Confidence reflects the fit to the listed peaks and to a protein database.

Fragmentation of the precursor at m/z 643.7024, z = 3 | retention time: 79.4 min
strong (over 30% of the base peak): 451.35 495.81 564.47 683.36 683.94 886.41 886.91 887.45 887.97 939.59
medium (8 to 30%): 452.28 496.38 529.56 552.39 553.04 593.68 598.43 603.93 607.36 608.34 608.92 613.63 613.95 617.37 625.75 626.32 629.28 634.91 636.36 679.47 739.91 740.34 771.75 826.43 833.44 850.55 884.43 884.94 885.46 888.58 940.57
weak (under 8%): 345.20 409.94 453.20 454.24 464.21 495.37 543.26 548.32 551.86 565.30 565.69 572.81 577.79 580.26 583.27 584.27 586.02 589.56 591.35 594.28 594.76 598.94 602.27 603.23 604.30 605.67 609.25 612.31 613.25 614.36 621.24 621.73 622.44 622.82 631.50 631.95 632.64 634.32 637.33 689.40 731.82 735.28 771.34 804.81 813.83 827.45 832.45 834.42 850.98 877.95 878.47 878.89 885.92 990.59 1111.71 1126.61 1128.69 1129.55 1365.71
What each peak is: y1 +K[TMTpro] (451.35), y2 +L (564.47), y3 +D (679.47), y4 +F (826.43), y5 +I (939.59), y7 +GD (1111.71), b3 +[TMTpro]-IRD (689.40), b6 +EGD (990.59), b6²⁺ (495.81), b7²⁺ +I (552.39), b8²⁺ +F (625.75), b9 +D (1365.71), b9²⁺ (683.36), b10²⁺ +L (740.34), y1 13C (452.28), y2 13C (565.30), y4 13C (827.45), y5 13C (940.57)
Sequence: [TMTpro]-IRDEGDIFDLK[TMTpro] (prob. 99%)
Modifications: a TMTpro tag on the N-terminus and a TMTpro tag on K11 | Formula: C74[13C]14H143N17[15N]4O26 | Precursor error: -0.5 ppm | Intensity explained: 35% | Cleavages seen: 7 of 10 | From protein: DNA ligase (ligA, A0A291QFV7) | Taxon: Streptomyces formicae | Termini: one end was not made by the enzyme

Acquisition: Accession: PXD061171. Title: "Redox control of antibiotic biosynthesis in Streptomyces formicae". Source organism: Streptomyces formicae. Sample details: material: whole-cell biomass; medium: SFM agar; time: 5 days growth. Protease: trypsin. Instrument and fragmentation method: Orbitrap Eclipse, CID. Fragment tolerance: 0.5 m/z.